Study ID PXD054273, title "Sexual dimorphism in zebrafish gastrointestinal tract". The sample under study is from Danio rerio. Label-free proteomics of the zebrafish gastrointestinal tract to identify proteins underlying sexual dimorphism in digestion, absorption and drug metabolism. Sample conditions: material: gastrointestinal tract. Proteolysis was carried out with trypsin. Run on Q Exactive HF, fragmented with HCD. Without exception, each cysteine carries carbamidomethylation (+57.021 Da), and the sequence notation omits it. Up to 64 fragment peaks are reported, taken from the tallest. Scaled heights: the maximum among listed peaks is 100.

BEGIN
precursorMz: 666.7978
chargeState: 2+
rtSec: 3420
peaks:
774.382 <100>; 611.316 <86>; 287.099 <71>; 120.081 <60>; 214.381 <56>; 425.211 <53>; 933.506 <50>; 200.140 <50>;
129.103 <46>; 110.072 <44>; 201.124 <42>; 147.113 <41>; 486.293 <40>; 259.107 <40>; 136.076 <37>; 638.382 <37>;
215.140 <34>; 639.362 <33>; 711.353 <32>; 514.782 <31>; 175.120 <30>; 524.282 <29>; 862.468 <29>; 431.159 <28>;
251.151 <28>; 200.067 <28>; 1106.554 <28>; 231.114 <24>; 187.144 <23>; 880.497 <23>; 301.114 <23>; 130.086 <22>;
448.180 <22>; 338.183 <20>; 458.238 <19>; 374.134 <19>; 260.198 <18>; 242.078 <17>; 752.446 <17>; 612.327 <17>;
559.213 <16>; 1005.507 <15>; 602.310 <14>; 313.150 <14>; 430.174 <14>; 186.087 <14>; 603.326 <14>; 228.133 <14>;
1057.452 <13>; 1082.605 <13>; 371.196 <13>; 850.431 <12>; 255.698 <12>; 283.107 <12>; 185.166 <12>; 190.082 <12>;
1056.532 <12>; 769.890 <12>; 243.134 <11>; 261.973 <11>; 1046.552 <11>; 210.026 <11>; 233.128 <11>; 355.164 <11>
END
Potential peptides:
1. (pyro)-QFDGQYSVSYR (0.99)
Molecular formula: C60H81N15O20
Theoretical neutral mass: 1331.5782 Da
Precursor mass error: +2.1 ppm
Cleavages seen: 9 of 10
Protein's organism: Danio rerio
Neutral mass: 1331.581 Da
Fragment assignments:
120.081 → immonium F
136.076 → immonium Y
175.120 → y1
231.114 → a2
242.078 → b2-NH3
259.107 → b2
301.114 → internal DGQ
338.183 → y2
374.134 → b3
425.211 → y3
431.159 → b4
448.180 → internal FDGQ
524.282 → y4
559.213 → b5
611.316 → y5
774.382 → y6
1057.452 → y9-NH3